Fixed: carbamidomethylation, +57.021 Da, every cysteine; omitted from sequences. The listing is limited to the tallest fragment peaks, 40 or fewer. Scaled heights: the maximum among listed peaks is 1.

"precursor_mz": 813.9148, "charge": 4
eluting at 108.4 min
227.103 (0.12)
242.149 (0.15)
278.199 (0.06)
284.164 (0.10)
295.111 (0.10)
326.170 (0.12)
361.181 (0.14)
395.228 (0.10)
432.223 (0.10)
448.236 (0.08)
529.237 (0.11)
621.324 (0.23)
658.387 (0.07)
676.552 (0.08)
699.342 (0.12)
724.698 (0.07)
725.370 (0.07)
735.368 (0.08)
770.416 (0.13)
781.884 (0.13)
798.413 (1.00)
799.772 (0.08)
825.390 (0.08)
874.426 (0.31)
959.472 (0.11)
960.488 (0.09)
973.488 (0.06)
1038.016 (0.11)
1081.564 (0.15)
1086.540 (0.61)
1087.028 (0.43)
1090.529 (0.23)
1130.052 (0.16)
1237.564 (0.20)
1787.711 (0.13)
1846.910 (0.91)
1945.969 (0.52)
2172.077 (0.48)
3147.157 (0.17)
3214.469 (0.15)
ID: YLHDLGVPVSPEVVVARGEQEGWNPEFTK, 0.90
Modified residues: none; Formula: C148H222N38O45; Calculated mass: 3251.6251 Da; Mass error: +1.5 ppm; Bond coverage: 13 of 28; Observed mass: 3251.630 Da; Order taken from the database: Y1-D4, L5-G6, V15-W23, P25-E26, F27-K29
Assignments:
227.103 (0.12) <internal-PE>
242.149 (0.15) <?>
278.199 (0.06) <?>
284.164 (0.10) <?>
295.111 (0.10) <?>
326.170 (0.12) <internal-PEV>
361.181 (0.14) <?>
395.228 (0.10) <y3>
432.223 (0.10) <?>
448.236 (0.08) <b8++>
529.237 (0.11) <b4>
621.324 (0.23) <y5>
658.387 (0.07) <?>
676.552 (0.08) <?>
699.342 (0.12) <b6>
724.698 (0.07) <y19+++>
725.370 (0.07) <?>
735.368 (0.08) <y6>
770.416 (0.13) <a7>
781.884 (0.13) <?>
798.413 (1.00) <b7>
799.772 (0.08) <?>
825.390 (0.08) <?>
874.426 (0.31) <y15++>
959.472 (0.11) <?>
960.488 (0.09) <?>
973.488 (0.06) <y17++>
1038.016 (0.11) <y18++>
1081.564 (0.15) <b10>
1086.540 (0.61) <y19++>
1087.028 (0.43) <?>
1090.529 (0.23) <?>
1130.052 (0.16) <y20++>
1237.564 (0.20) <?>
1787.711 (0.13) <?>
1846.910 (0.91) <y16>
1945.969 (0.52) <y17>
2172.077 (0.48) <y19>
3147.157 (0.17) <?>
3214.469 (0.15) <?>
Probably co-isolated: AVAFM(ox)MDDALLAGER (2+, m/z 813.39): b3 242.149, y3 361.181, y4 432.223, y6 658.387, y9 959.472

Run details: Sample organism: Salmonella enterica subsp. enterica serovar Typhimurium str. 14028S. The sample: strain: 14028s (NCTC 12023); genotype: wild type; material: whole cell lysate; treatment: growth temperature 20 °C; medium: LB medium. Proteolytic enzyme: trypsin. The spectra were recorded on Q Exactive.